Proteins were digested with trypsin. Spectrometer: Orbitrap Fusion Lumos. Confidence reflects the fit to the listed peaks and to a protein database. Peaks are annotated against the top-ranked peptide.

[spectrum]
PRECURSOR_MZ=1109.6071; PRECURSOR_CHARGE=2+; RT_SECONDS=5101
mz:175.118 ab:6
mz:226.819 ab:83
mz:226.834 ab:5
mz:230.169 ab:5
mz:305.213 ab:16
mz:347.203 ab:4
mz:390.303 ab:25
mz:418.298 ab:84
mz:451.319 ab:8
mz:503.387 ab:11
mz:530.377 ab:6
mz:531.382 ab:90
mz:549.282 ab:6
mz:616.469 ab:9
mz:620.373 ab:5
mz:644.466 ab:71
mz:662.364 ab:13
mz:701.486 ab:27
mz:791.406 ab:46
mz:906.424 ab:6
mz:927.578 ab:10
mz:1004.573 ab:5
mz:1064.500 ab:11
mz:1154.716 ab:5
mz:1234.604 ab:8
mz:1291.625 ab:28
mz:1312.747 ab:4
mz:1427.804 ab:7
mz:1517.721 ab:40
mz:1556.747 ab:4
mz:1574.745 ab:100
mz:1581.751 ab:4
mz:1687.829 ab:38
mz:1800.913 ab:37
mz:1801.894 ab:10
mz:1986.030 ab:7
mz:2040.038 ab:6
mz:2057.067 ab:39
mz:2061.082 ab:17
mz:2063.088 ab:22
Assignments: {"y1": 175.118, "y3": 347.203, "y5": 549.282, "y6": 662.364, "y7": 791.406, "y8": 906.424, "y10": 1064.500, "y12": 1234.604, "y13": 1291.625, "y15": 1517.721, "y16": 1574.745, "y17": 1687.829, "y18": 1800.913, "b1": 418.298, "b2": 531.382, "b3": 644.466, "b4": 701.486, "b6": 927.578, "b9": 1154.716, "b12": 1427.804, "y16-H2O": 1556.747, "a1": 390.303, "a2": 503.387, "a3": 616.469, "intact tag": 305.213}
Putative IDs:
1. (+304.21)-LLIGPEGGLSADEIAMTAR	99%
Formula: C90[13C]7H165N23[15N]2O31S
Precursor mass error: -0.1 ppm
Explained intensity: 76%
Cleavages seen: 13 of 18
Measured neutral mass: 2217.200 Da
Order not shown by the fragments: P5-E6, G8-L9, S10-A11, A15-M16, T17-A18